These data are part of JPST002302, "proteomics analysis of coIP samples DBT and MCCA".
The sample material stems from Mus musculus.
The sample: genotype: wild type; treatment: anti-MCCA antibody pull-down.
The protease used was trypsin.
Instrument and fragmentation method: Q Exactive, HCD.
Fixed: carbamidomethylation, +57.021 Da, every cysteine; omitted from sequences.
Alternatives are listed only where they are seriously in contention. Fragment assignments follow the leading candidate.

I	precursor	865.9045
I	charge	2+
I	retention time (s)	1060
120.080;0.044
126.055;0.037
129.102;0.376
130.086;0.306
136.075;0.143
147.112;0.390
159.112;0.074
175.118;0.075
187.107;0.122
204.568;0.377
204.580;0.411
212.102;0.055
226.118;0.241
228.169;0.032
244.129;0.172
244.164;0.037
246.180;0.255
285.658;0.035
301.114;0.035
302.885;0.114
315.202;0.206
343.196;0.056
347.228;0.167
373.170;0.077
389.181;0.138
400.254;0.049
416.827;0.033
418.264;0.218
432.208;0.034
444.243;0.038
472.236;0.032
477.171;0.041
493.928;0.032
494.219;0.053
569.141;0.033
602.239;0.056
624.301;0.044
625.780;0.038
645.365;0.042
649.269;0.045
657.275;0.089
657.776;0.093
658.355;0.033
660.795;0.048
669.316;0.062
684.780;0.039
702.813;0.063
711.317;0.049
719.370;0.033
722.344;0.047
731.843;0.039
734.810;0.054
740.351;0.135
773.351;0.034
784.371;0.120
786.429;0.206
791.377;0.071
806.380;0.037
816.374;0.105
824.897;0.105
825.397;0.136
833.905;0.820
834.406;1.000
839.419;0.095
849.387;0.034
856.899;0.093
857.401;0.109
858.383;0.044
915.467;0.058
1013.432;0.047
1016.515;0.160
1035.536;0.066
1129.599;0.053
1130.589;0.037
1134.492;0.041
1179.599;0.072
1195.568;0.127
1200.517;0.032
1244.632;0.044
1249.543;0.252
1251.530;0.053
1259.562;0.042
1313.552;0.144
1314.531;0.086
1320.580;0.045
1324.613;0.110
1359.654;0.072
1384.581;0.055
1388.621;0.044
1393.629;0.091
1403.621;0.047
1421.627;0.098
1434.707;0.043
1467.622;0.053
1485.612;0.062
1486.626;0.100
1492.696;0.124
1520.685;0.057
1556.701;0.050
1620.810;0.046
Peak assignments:
y1 +K: 147.112
y2 +V: 246.180
y3 +T: 347.228
y4 +A: 418.264
y6 +ND[Cation:Na]: 669.316
y7 +A: 740.351
y8 +V: 839.419
y11 +CM[Oxidation]I: 1259.562
y12 +E: 1388.621
y15++ +SGV: 816.374
b2 +VS: 187.107
b3 +G: 244.129
b4 +V: 343.196
b5 +E: 472.236
b12: 1313.552
b13 +A: 1384.581
b14 +T: 1485.612
y1-H2O: 129.102
y1-NH3: 130.086
y2-H2O: 228.169
y4-H2O: 400.254
y7-H2O: 722.344
y10-CH4SO: 1035.536
y11-CH4SO: 1195.568
y12-CH4SO: 1324.613
y15-CH4SO++: 784.371
b3-H2O: 226.118
b12-CH4SO: 1249.543
b13-CH4SO: 1320.580
b14-CH4SO: 1421.627
b14-H2O: 1467.622
a2: 159.112
a4: 315.202
a5: 444.243
parent-CH4SO++: 833.905
parent-H2O++: 856.899
parent-NH3++: 857.401
internal-SGVE: 373.170
parent-CH4SO++ isotope: 834.406
b14 isotope: 1486.626
Best candidate: VSGVECM[Oxidation]IVANDATVK with a sodium ion in place of a proton (+21.982 Da); the site is not settled
Probability: 0.90
Protein match: Methylcrotonoyl-CoA carboxylase beta chain, mitochondrial (Mccc2, Q3ULD5)